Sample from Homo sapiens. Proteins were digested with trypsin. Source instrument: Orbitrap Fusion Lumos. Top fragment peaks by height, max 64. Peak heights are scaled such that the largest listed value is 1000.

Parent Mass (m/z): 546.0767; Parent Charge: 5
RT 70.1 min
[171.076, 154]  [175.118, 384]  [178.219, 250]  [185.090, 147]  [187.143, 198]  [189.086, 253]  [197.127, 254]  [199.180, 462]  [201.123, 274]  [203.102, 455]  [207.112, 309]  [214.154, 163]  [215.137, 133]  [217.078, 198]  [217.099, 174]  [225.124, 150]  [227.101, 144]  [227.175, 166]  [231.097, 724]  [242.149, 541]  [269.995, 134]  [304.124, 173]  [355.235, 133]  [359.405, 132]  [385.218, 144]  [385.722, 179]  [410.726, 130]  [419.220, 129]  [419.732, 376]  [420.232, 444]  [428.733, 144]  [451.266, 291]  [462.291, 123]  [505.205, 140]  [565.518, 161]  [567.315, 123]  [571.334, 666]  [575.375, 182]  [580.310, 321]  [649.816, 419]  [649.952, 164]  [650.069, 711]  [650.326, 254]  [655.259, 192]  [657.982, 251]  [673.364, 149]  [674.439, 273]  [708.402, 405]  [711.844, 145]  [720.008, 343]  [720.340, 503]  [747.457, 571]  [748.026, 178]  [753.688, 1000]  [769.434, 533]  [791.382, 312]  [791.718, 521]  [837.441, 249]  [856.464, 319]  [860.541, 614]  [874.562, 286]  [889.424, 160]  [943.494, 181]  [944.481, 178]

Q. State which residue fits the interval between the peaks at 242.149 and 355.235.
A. Difference 113.086, in line with leucine or isoleucine (L/I) (residue mass 113.084).

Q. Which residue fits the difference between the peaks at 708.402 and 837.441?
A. The gap comes to 129.039. The residue that fits is glutamate (E), residue mass 129.043.

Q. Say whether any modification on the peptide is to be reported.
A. No, nothing to report.

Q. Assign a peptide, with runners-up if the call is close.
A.
1. LQLLTGEHRPEDEEELEKELYR	confident

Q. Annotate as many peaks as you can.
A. 175.118 is y1; 214.154 is a2; 225.124 is b2-NH3; 242.149 is b2; 355.235 is b3; 419.220 is y6^2; 451.266 is y3; 580.310 is y4; 657.982 is y15^3; 708.402 is y5; 720.008 is y17^3; 720.340 is y17^3 13C; 753.688 is y18^3; 791.382 is y12^2; 837.441 is y6

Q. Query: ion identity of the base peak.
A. The peak at m/z 753.688 comes from y18^3, that is, the last 18 residues (TGEHRPEDEEELEKELYR), charge 3+.

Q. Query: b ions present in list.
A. b2 and b3.

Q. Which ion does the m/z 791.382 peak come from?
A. m/z 791.382 is identified as y12^2, representing the last 12 residues (EDEEELEKELYR), charge 2+.

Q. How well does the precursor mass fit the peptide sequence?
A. Compared with the calculated m/z (546.0785), the error amounts to -3.2 ppm.